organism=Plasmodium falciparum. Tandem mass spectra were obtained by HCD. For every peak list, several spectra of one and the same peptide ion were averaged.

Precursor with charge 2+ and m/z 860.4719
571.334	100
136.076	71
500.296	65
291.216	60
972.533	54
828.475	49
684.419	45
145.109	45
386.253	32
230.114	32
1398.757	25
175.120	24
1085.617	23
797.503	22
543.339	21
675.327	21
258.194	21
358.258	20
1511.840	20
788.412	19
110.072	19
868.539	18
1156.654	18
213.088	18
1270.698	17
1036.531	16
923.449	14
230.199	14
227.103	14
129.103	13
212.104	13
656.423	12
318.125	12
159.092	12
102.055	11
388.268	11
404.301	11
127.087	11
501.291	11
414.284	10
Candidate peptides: {"[iTRAQ4plex]-LGANAILAISM[Oxidation]AVC[Carbamidomethyl]R": 0.99}
Modifications: an iTRAQ 4-plex tag on the N-terminus, oxidation on M11 and carbamidomethylation on C14
Matched intensity: 69%
Source protein: Enolase (ENO, Q8IJN7)
Protein's organism: Plasmodium falciparum
Interpreted peaks:
571.33 b5
500.30 b4
972.53 y9-CH4SO
828.48 parent-CH4SO^2
684.42 b6
145.11 whole tag
386.25 b3
1398.76 y14-CH4SO
175.12 y1
1085.62 y10-CH4SO
797.50 b7
543.34 a5
675.33 y6-CH4SO
258.19 b1
358.26 a3
788.41 y7-CH4SO
868.54 b8
1156.65 y11-CH4SO
1270.70 y12-CH4SO
1036.53 y9
923.45 y8
230.20 a1
656.42 a6
318.13 y2-NH3
501.29 b4 13C